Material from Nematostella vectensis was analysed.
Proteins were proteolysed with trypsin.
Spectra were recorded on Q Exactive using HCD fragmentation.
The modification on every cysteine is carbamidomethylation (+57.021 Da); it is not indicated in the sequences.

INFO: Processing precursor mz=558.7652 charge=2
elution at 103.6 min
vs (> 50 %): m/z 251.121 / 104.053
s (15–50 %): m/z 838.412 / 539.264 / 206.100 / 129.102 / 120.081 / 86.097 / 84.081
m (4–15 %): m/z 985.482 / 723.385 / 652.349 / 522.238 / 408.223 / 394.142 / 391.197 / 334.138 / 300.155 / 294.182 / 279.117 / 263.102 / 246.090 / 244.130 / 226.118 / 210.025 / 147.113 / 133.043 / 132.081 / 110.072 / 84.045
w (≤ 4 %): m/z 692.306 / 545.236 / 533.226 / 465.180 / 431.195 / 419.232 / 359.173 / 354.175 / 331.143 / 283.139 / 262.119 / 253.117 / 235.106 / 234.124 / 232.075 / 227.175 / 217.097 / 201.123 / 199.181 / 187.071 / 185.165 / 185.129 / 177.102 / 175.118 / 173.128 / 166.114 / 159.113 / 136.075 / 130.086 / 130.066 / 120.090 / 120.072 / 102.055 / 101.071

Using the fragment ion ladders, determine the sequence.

Precursor m/z 558.7652, charge 2+, neutral mass 1115.516 Da.

From a start of water plus a proton (19.018), the y ions read from the C-terminal end:
y1 147.113: +128.095 = K
y2 294.182: +147.069 = F
y3 408.223: +114.041 = N
y4 539.264: +131.041 = M
y5 652.349: +113.085 = L/I
y6 723.385: +71.036 = A
y7 838.412: +115.027 = D
y8 985.482: +147.070 = F
End of the y ladder to MH+: 131.04 = M

b ladder (N-terminus first), start = proton (1.007):
b2 279.117: +278.110 = a gap that fits D + Y, or F + M (order open)
b3 394.142: +115.025 = D
b4 465.180: +71.038 = A

The match is the peptide MFDAIMNFK. Its calculated mass is 1115.514 Da. Telling L from I takes more than these masses.

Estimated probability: 99%
Fragment annotation: 84.08: imm(K-NH3), 86.10: imm(L/I), 104.05: imm(M), 120.08: imm(F), 129.10: y1-H2O, 130.09: y1-NH3, 147.11: y1, 185.13: int(AI), 187.07: int(DA), 234.12: int(NF-CO), 235.11: int(FD-CO), 246.09: int(MN), 251.12: a2, 262.12: int(NF), 263.10: int(FD), 279.12: b2, 294.18: y2, 300.16: int(DAI), 334.14: int(FDA), 359.17: int(IMN), 391.20: y3-NH3, 394.14: b3, 408.22: y3, 431.20: int(DAIM), 465.18: b4, 522.24: y4-NH3, 539.26: y4, 652.35: y5, 723.39: y6, 838.41: y7, 985.48: y8